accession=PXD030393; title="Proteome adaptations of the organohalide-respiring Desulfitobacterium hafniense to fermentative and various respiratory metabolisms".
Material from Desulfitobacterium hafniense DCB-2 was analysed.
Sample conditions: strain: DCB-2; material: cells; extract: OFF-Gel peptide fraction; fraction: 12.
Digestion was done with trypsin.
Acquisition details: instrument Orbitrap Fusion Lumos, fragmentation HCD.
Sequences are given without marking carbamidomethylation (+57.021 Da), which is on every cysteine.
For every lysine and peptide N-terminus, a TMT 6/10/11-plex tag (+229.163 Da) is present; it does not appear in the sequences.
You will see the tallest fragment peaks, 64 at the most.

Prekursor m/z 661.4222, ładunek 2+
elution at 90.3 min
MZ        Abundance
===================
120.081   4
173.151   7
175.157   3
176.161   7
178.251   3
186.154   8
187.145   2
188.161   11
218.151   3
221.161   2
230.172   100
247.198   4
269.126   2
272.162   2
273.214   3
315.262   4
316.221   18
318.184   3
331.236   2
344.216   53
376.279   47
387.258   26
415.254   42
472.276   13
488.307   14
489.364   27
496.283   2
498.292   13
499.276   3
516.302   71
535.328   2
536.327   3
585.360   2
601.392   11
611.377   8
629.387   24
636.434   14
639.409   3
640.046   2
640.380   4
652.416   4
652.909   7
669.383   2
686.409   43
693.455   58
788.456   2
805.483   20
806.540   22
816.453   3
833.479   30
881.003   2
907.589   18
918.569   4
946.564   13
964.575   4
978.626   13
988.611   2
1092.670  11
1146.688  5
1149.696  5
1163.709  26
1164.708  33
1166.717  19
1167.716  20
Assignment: NATIGFLK (very strong)
Modified residues: only the fixed ones
Intensity explained: 76%
Cleavages seen: 7 of 7
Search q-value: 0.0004
Source protein: Sporulation integral membrane protein YtvI (Dhaf_2924, B8FYM4)
Order not shown by the fragments: none
Fragment ions: {"376.279": "y1", "489.364": "y2", "636.434": "y3", "693.455": "y4", "806.540": "y5", "907.589": "y6", "978.626": "y7", "344.216": "b1", "415.254": "b2", "516.302": "b3", "629.387": "b4", "686.409": "b5", "833.479": "b6", "946.564": "b7", "498.292": "b3-H2O", "499.276": "b3-NH3", "611.377": "b4-H2O", "669.383": "b5-NH3", "816.453": "b6-NH3", "316.221": "a1", "387.258": "a2", "488.307": "a3", "601.392": "a4", "805.483": "a6", "918.569": "a7", "652.416": "parent-H2O++", "652.909": "parent-NH3++", "272.162": "internal TIG", "318.184": "internal IGF", "120.081": "immonium F", "230.172": "whole tag"}